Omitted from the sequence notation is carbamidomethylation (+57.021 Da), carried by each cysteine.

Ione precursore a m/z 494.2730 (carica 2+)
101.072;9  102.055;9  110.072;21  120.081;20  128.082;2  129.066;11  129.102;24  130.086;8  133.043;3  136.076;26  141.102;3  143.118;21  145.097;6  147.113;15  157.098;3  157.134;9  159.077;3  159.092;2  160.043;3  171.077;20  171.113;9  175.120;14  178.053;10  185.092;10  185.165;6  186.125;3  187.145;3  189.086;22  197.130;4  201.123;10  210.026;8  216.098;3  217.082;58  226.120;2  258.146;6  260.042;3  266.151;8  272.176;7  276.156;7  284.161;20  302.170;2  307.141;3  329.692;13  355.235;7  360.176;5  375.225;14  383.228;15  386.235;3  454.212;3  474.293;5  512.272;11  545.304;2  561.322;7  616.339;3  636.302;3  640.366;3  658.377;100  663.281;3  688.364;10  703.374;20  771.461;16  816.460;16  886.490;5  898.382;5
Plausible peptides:
* TDIPSVVEK - very high
PTMs: none; Chemical formula: C43H74N10O16; Error: +3.1 ppm; Intensity explained: 55%; Bond coverage: 8 of 8; From protein: Alcohol dehydrogenase (RchiOBHm_Chr6g0277321, A0A2P6PSG7); Protein positions: 330-338; Measured neutral mass: 986.531 Da
Fragment annotation:
| m/z | ion |
|---|---|
| 147.113 | y1 |
| 276.156 | y2 |
| 375.225 | y3 |
| 474.293 | y4 |
| 561.322 | y5 |
| 658.377 | y6 |
| 329.692 | y6++ |
| 771.461 | y7 |
| 386.235 | y7++ |
| 886.490 | y8 |
| 217.082 | b2 |
| 129.102 | y1-H2O |
| 130.086 | y1-NH3 |
| 258.146 | y2-H2O |
| 640.366 | y6-H2O |
| 189.086 | a2 |
| 302.170 | a3 |
| 157.098 | PS-CO internal |
| 185.092 | PS internal |
| 266.151 | PSV-H2O internal |
| 284.161 | PSV internal |
| 383.228 | PSVV internal |
| 512.272 | PSVVE internal |
| 102.055 | imm. E |

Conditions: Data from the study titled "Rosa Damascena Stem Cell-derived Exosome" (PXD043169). Species: Rosa x damascena. Conditions of this sample: material: stem cell-derived exosome; extract: SDS-PAGE in-gel tryptic digest. Proteins were cut into peptides with trypsin. The instrument was Q Exactive.